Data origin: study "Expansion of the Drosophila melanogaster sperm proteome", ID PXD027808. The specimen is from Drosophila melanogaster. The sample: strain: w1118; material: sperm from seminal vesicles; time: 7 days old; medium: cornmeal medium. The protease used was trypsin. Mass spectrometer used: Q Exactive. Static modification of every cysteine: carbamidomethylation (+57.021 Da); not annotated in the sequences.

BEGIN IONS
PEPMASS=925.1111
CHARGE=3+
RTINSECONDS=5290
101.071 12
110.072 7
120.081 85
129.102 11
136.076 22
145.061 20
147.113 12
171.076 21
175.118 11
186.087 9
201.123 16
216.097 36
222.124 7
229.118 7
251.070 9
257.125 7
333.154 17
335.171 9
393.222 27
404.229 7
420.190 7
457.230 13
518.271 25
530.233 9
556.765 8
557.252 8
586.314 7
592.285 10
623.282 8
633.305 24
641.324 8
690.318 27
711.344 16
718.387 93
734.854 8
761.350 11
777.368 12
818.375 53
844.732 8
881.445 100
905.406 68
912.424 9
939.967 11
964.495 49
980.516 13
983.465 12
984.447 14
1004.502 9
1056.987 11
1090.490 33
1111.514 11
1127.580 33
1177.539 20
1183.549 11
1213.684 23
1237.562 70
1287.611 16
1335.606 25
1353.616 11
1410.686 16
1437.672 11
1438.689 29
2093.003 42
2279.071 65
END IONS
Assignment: SGAFGQIFRPDNFVFGQSGAGN(deam)NWAK, very likely
PTMs: deamidation on N22
Formula: C126H177N35O37
Cleavages seen: 17 of 25
Order taken from the database: S1-G2, F4-G5, Q6-I7, P10-F13, G16-Q17, W24-A25
Assignments: 101.071 is imm(Q); 120.081 is imm(F); 129.102 is y1-H2O; 145.061 is b2; 147.113 is y1; 186.087 is internal-GQ; 201.123 is y2-NH3; 216.097 is b3; 333.154 is internal-FGQ; 404.229 is y3; 420.190 is b5; 518.271 is y4; 530.233 is b6-H2O; 633.305 is y5; 690.318 is y6; 761.350 is y7; 818.375 is y8; 905.406 is y9; 964.495 is b9; 983.465 is y18 2+; 1056.987 is y19 2+; 1090.490 is y11; 1237.562 is y12; 1437.672 is b13